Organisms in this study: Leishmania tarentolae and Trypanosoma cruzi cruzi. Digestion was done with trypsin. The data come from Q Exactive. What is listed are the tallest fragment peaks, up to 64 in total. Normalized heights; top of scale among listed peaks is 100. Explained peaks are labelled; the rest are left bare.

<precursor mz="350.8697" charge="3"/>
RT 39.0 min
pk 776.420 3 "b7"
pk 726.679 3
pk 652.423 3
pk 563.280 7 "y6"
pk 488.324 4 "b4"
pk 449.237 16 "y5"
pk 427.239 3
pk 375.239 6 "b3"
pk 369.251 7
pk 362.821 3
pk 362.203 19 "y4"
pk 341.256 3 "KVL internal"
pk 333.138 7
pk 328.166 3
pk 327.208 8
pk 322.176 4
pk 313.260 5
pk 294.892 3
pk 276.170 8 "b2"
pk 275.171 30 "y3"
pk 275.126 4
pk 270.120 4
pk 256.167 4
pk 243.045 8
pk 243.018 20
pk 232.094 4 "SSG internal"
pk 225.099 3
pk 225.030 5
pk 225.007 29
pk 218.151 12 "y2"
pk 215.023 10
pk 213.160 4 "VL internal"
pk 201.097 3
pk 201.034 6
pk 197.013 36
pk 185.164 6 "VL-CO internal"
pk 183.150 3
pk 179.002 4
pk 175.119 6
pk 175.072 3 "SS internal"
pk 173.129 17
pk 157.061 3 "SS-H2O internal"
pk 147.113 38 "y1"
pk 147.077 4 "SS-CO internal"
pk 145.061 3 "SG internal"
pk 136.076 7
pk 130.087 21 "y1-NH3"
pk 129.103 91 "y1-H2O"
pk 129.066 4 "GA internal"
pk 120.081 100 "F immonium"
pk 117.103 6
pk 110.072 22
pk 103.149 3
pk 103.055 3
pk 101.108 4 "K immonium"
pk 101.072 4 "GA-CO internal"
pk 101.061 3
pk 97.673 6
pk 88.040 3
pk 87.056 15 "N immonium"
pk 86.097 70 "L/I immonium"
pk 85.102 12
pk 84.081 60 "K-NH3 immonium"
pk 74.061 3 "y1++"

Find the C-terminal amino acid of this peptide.
It is lysine (K).

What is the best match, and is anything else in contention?
FKVLNSSGAK, probability 99%

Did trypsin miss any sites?
Yes: after K2 (1 in all).

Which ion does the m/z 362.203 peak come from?
It is y4 at m/z 362.203: the last 4 residues (SGAK), charge 1+.